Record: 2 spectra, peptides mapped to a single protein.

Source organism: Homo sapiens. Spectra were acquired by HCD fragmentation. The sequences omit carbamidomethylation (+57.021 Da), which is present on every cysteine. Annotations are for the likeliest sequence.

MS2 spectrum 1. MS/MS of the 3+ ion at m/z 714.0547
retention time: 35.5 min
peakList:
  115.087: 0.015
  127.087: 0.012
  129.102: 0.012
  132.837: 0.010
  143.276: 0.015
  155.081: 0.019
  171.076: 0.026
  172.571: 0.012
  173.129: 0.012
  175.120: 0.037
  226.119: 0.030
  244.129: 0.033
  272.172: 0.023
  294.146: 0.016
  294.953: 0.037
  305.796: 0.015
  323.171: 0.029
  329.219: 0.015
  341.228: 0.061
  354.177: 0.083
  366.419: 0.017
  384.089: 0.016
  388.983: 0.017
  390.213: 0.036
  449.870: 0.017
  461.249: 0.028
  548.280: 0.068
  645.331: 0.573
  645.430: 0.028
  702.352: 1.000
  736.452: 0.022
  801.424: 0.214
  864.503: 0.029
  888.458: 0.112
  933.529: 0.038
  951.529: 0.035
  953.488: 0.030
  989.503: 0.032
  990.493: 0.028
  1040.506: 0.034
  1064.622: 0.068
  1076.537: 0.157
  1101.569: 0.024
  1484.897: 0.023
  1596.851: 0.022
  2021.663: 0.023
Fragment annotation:
175.120 y1+ +R
390.213 y3+ +SQ
461.249 y4+ +A
548.280 y5+ +S
645.331 y6+ +P
323.171 y6++
702.352 y7+ +G
801.424 y8+ +V
888.458 y9+ +S
989.503 y10+ +T
1076.537 y11+ +S
864.503 b8+
951.529 b9+ +S
1064.622 b10+ +I
127.087 internal-GP-CO
155.081 internal-GP
226.119 internal-PQ
244.129 internal-SVG
354.177 internal-PQQ
Proposed sequence: (+42.01)-GIKIGPQQSISTSVGPSASQR 0.90

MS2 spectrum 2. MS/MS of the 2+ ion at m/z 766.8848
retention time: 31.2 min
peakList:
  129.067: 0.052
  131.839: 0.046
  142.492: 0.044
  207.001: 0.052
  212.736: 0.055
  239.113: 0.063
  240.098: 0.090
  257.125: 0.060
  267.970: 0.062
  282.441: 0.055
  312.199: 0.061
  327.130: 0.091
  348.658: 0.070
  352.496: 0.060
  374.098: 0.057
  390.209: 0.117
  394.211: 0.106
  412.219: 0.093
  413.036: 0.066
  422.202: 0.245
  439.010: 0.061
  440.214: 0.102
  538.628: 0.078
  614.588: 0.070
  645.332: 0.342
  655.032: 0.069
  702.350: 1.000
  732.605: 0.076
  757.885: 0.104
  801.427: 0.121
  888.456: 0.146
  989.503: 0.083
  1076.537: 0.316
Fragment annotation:
390.209 y3+ +SQR
702.350 y7+
801.427 y8+ +V
989.503 y10+ +TS
1076.537 y11+ +S
257.125 b2+ +QQ
645.332 b6+
888.456 b9+ +SVG
239.113 b2-H2O+
240.098 b2-NH3+
327.130 b3-NH3+
440.214 b4-NH3+
757.885 prec-H2O++
Proposed sequence: QQSISTSVGPSASQR 0.99

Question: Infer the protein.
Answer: Ras-related protein Rab-2B (RAB2B, Q8WUD1).

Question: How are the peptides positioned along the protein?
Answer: GIKIGPQQSISTSVGPSASQR (184-204), QQSISTSVGPSASQR (190-204).

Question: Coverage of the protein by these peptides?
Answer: 21 of 216 residues; coverage 10%.